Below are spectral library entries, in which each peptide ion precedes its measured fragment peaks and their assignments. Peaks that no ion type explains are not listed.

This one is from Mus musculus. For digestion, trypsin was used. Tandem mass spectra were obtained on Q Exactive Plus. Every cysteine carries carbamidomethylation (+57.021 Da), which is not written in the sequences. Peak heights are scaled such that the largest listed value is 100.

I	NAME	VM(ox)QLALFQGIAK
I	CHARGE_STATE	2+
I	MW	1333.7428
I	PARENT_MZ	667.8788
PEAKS
- 101.071 → 25 (imm Q)
- 104.053 → 6 (imm M)
- 120.080 → 37 (imm F)
- 129.102 → 36 (y1-H2O)
- 130.086 → 17 (y1-NH3)
- 147.112 → 38 (y1)
- 183.112 → 31 (b2-CH4SO)
- 200.139 → 12 (y2-H2O)
- 218.148 → 35 (y2)
- 242.149 → 19 (internal GIA)
- 247.110 → 100 (b2)
- 311.171 → 18 (b3-CH4SO)
- 313.185 → 13 (internal QLA)
- 331.230 → 4 (y3)
- 333.155 → 15 (internal FQG)
- 347.172 → 4 (a3)
- 370.207 → 5 (internal QGIA)
- 375.168 → 63 (b3)
- 388.255 → 42 (y4)
- 488.253 → 7 (b4)
- 499.284 → 18 (y5-NH3)
- 516.312 → 18 (y5)
- 635.874 → 15 (prec-CH4SO++)
- 636.378 → 15 (prec-CH4SO++ 13C)
- 663.380 → 56 (y6)
- 776.465 → 50 (y7)
- 847.500 → 94 (y8)
- 960.583 → 47 (y9)
- 1071.620 → 35 (y10-NH3)
- 1088.643 → 39 (y10)
$$$$
Probability: 99%

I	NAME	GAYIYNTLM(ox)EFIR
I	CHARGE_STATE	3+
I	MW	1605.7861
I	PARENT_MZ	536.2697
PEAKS
- 120.081 → 15 (imm F)
- 129.065 → 7 (b2)
- 136.075 → 100 (imm Y)
- 175.119 → 12 (y1)
- 216.097 → 4 (internal NT)
- 233.164 → 3 (internal FI-CO)
- 249.160 → 21 (internal YI-CO)
- 261.159 → 1 (internal FI)
- 271.175 → 2 (y2-NH3)
- 277.084 → 1 (internal M(ox)E)
- 277.154 → 6 (internal YI)
- 278.113 → 9 (internal YN)
- 288.203 → 6 (y2)
- 292.129 → 18 (b3)
- 361.149 → 6 (internal YNT-H2O)
- 377.218 → 2 (a4)
- 379.160 → 4 (internal YNT)
- 405.212 → 3 (b4)
- 435.271 → 10 (y3)
- 454.235 → 1 (y7-H2O++)
- 546.301 → 1 (y4-H2O)
- 547.286 → 4 (y4-NH3)
- 564.313 → 17 (y4)
- 647.350 → 41 (y5-CH4SO)
- 693.336 → 1 (y5-H2O)
- 711.347 → 30 (y5)
- 760.429 → 8 (y6-CH4SO)
- 765.357 → 1 (b7-H2O)
- 766.342 → 3 (b7-NH3)
- 824.435 → 6 (y6)
- 861.482 → 9 (y7-CH4SO)
- 925.477 → 5 (y7)
- 975.522 → 7 (y8-CH4SO)
- 1022.492 → 1 (y8-NH3)
- 1039.528 → 5 (y8)
- 1138.588 → 5 (y9-CH4SO)
- 1202.589 → 3 (y9)
$$$$
Probability: 99%

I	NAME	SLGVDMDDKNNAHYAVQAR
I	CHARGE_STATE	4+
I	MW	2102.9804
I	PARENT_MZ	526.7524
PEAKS
- 157.097 → 14 (internal GV)
- 158.092 → 2 (y1-NH3)
- 173.128 → 100 (a2)
- 175.119 → 10 (y1)
- 201.123 → 16 (b2)
- 219.079 → 8 (internal DM-CO)
- 246.156 → 3 (y2)
- 247.074 → 4 (internal DM)
- 258.145 → 3 (b3)
- 272.123 → 16 (internal GVD)
- 301.128 → 3 (internal HY)
- 362.101 → 2 (internal DMD)
- 374.214 → 5 (y3)
- 422.724 → 8 (y7++)
- 462.899 → 3 (y12+++)
- 473.286 → 9 (y4)
- 501.244 → 13 (y13+++)
- 544.319 → 24 (y5)
- 544.922 → 3 (y14+++)
- 572.289 → 6 (y10++)
- 583.265 → 8 (y15+++)
- 635.294 → 7 (y17+++)
- 635.625 → 10 (y17+++ 13C)
- 636.332 → 11 (y11++)
- 685.335 → 3 (y12-NH3++)
- 693.844 → 10 (y12++)
- 707.381 → 35 (y6)
- 742.848 → 4 (y13-NH3++)
- 751.360 → 15 (y13++)
- 816.880 → 6 (y14++)
- 844.441 → 16 (y7)
- 865.389 → 4 (y15-H2O++)
- 874.391 → 17 (y15++)
- 915.478 → 4 (y8)
- 1029.518 → 9 (y9)
- 1143.565 → 7 (y10)
$$$$
Probability: 99%